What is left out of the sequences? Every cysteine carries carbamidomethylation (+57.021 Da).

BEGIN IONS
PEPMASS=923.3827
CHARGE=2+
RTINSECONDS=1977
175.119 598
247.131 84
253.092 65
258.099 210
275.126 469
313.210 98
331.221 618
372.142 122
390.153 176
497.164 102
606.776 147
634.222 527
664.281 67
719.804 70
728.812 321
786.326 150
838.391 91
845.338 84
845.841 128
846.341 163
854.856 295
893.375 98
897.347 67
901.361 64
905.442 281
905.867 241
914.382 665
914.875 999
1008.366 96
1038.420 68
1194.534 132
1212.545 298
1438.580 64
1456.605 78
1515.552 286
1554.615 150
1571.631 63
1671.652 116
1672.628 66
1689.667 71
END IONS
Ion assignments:
175.119 → y1
247.131 → a2
253.092 → internal HD
275.126 → b2
313.210 → y2-H2O
331.221 → y2
372.142 → b3-H2O
390.153 → b3
497.164 → internal HDED
606.776 → y10^2+
634.222 → b5
719.804 → y12-H2O^2+
728.812 → y12^2+
786.326 → y13^2+
845.841 → y14-H2O^2+
846.341 → y14-NH3^2+
854.856 → y14^2+
914.382 → p-H2O^2+
914.875 → p-NH3^2+
1008.366 → b9
1194.534 → y10-H2O
1212.545 → y10
1456.605 → y12
1515.552 → b13
1554.615 → y13-NH3
1571.631 → y13
1671.652 → b14
Plausible peptides:
1. HHDEDGSTENFMDRR (prob. 99%)
Modifications: none | Calculated mass: 1844.7496 Da | Error: +0.7 ppm | Matched intensity: 83% | Backbone bonds with an ion: 7 of 14 | Neutral mass: 1844.751 Da

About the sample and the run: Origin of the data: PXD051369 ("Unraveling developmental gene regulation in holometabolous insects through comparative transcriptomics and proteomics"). The material is from Bombyx mori. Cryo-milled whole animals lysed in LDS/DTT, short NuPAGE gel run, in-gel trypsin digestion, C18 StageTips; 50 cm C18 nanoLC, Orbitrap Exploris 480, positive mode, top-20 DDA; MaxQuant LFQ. Experimental condition: material: whole animal; time: pupa, day 3 post-pupation; stage: pupa. Proteins were subjected to digestion with trypsin. Instrument: Orbitrap Exploris 480, HCD.